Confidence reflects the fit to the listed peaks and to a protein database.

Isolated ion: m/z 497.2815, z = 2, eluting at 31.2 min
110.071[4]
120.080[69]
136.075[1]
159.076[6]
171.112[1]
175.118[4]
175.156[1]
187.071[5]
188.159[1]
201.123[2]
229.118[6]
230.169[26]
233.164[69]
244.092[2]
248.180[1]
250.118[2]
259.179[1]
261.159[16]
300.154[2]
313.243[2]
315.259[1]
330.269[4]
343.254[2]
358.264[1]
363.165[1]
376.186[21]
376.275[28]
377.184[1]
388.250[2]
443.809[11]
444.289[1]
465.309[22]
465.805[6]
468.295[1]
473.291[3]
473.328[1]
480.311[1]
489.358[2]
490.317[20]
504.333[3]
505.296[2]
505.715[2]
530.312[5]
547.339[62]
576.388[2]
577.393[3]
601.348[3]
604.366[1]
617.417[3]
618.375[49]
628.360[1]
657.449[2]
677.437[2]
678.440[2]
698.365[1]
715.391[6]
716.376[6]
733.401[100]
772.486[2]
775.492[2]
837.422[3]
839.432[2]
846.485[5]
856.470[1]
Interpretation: FLDAGNK[TMT6plex], probability 99%
PTMs: a TMT 6/10/11-plex tag on K7
Formula: C42[13C]4H73N10[15N]O13
Calculated mass: 992.5494 Da
Intensity explained: 82%
Bonds covered: 6 of 6
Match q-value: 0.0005
Protein's organism: Felis catus
Observed mass: 992.548 Da
Annotation: immonium F = 120.080, internal-DA-CO = 159.076, internal-DA = 187.071, internal-LD-CO = 201.123, internal-LD = 229.118, cleaved tag = 230.169, a2 = 233.164, internal-DAG = 244.092, b2 = 261.159, internal-LDA = 300.154, y1-H2O = 358.264, b3 = 376.186, y1 = 376.275, y2-NH3 = 473.291, y2 = 490.317, y3-NH3 = 530.312, y3 = 547.339, y4-NH3 = 601.348, y4 = 618.375, y5-H2O = 715.391, y5-NH3 = 716.376, y5 = 733.401, y6 = 846.485

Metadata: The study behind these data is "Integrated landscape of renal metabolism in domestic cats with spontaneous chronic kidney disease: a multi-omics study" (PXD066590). In terms of species, the sample is from Felis catus. Sample details: material: kidney cortex. Enzymatic digestion was performed using trypsin. Instrument = Orbitrap Fusion Lumos.